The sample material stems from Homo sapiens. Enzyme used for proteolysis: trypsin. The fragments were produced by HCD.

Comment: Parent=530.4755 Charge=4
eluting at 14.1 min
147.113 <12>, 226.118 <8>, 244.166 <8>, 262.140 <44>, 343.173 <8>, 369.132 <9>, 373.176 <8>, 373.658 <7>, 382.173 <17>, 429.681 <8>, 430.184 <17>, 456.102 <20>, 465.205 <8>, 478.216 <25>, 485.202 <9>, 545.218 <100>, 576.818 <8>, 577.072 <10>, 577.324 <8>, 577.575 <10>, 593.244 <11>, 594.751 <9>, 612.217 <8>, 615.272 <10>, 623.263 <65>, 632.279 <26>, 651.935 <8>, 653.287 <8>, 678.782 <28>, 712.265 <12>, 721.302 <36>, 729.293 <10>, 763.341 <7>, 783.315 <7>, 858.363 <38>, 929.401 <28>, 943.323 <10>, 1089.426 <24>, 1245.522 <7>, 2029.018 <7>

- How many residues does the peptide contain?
  The peptide is 18 residues long.

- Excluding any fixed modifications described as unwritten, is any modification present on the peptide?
  Yes. On the peptide: carbamidomethylation on C10.

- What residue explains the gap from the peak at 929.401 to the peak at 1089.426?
  Gap: 160.025 | Match: cysteine (C) with carbamidomethylation | Residue mass: 160.031

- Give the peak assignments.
  * 147.113 = y1
* 262.140 = y2
* 478.216 = y4
* 593.244 = y5
* 721.302 = y6
* 858.363 = y7
* 429.681 = y7++
* 929.401 = y8
* 465.205 = y8++
* 1089.426 = y9
* 545.218 = y9++
* 594.751 = y10++
* 1245.522 = y11
* 623.263 = y11++
* 632.279 = b5
* 373.658 = b6++
* 373.176 = y3-H2O
* 678.782 = y12-NH3++
* 729.293 = b6-NH3
* 369.132 = C[Carbamidomethyl]AH internal

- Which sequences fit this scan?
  {"MKQEDNQGVC[Carbamidomethyl]AHQDSEDK": "99%"}

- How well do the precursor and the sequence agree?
  Calculation gives m/z 530.4758, hence an error of -0.6 ppm.

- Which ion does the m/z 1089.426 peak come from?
  What appears at m/z 1089.426 is y9, namely the last 9 residues (CAHQDSEDK), charge 1+.

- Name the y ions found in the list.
  y1, y2, y4, y5, y6, y7, y8, y9, y10 and y11.

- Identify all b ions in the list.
  b5 and b6.